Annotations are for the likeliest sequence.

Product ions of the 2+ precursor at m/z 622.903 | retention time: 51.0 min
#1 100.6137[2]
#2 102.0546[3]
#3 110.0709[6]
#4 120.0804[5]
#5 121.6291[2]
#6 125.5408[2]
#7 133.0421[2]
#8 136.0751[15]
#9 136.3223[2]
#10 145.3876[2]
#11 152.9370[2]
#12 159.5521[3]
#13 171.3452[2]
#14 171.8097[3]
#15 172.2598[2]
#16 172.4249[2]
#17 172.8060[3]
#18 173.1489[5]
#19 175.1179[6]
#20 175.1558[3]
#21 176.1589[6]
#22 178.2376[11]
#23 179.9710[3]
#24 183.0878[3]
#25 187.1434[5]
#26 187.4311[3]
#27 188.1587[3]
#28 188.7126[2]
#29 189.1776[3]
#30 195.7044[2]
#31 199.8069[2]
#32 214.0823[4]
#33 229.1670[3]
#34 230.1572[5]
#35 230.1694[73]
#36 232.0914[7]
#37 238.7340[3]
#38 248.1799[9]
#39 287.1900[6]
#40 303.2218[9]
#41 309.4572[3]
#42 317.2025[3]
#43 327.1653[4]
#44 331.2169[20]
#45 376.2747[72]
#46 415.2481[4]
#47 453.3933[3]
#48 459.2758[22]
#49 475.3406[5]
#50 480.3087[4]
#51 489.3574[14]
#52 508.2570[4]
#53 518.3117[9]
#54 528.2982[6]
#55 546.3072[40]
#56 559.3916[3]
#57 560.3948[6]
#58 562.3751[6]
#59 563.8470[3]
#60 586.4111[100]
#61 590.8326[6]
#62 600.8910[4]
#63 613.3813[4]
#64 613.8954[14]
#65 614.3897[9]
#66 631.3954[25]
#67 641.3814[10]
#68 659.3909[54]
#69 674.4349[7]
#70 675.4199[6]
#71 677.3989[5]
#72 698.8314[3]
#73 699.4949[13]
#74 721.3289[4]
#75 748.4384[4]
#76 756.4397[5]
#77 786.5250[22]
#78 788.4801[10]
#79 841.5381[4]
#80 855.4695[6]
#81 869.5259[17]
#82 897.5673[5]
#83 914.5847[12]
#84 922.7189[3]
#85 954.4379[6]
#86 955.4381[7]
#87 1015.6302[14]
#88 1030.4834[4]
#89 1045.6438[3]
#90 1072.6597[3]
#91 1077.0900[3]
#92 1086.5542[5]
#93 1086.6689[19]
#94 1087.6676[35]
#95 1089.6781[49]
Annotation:
376.2747,y1
489.3574,y2
586.4111,y3
699.4949,y4
786.5250,y5
914.5847,y6
331.2169,b1
459.2758,b2
546.3072,b3
659.3909,b4
756.4397,b5
869.5259,b6
528.2982,b3-H2O
641.3814,b4-H2O
303.2218,a1
518.3117,a3
631.3954,a4
841.5381,a6
613.8954,prec-H2O++
614.3897,prec-NH3++
230.1694,intact tag
Best match: (+229.16)-TQSLPIK(+229.16) (0.99)
Intensity explained: 57% | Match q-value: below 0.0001 | Protein match: Major facilitator superfamily (MFS) profile domain-containing protein (SLC17A1, A0ABI7YFQ8) | Location: 295-301 | Organism: Felis catus | Precursor neutral mass: 1243.791 Da | Order not fixed by the main ion series: none

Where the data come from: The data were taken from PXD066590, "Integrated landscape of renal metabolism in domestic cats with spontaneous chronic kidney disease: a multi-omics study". Source organism: Felis catus. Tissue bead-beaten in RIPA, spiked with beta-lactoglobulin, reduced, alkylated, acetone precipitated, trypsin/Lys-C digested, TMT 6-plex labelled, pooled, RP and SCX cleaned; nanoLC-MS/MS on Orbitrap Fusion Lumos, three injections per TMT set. Sample details: material: kidney cortex. Protein cleavage by trypsin. Run on Orbitrap Fusion Lumos.